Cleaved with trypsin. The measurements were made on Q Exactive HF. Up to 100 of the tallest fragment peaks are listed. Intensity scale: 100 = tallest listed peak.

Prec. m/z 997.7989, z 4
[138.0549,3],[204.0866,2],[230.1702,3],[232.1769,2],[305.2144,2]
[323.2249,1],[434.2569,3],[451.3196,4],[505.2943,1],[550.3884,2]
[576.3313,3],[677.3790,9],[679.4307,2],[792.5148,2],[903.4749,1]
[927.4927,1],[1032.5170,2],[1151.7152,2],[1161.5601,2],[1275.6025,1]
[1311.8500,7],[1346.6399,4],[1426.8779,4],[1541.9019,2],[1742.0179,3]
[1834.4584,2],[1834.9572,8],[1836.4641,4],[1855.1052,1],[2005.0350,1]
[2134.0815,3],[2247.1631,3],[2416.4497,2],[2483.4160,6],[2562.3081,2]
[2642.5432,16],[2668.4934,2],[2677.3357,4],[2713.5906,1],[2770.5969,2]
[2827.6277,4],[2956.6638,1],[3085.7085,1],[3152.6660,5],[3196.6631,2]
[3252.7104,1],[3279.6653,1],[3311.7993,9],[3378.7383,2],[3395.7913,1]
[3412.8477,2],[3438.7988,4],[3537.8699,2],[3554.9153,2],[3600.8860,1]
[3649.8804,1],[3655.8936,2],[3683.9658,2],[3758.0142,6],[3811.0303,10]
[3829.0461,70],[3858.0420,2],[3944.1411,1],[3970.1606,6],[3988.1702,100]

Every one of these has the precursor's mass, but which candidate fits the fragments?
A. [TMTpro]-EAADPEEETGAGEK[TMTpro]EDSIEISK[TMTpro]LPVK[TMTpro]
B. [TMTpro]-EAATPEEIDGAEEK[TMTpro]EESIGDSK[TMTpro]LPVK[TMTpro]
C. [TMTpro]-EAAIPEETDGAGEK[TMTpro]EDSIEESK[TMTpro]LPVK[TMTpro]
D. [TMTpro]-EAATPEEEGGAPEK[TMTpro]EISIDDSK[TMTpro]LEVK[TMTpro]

Option: D; peptide: [TMTpro]-EAATPEEEGGAPEK[TMTpro]EISIDDSK[TMTpro]LEVK[TMTpro]. Matching the b and y ions to the spectrum gives 9 for A, 15 for B, 9 for C and 36 for D.

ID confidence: very strong
Explained peaks:
305.2144	cleaved tag
434.2569	b1
451.3196	y1
505.2943	b2
550.3884	y2
576.3313	b3
677.3790	b4
679.4307	y3
792.5148	y4
903.4749	b6
1032.5170	b7
1161.5601	b8
1275.6025	b10
1311.8500	y6
1346.6399	b11
1426.8779	y7
1541.9019	y8
1742.0179	y10
1855.1052	y11
2005.0350	b14
2134.0815	b15
2247.1631	b16
2416.4497	y13
2562.3081	b19
2642.5432	y15
2677.3357	b20
2713.5906	y16
2770.5969	y17
2827.6277	y18
2956.6638	y19
3085.7085	y20
3196.6631	b22
3311.7993	y22
3412.8477	y23
3438.7988	b24
3537.8699	b25
3554.9153	y25
3988.1702	p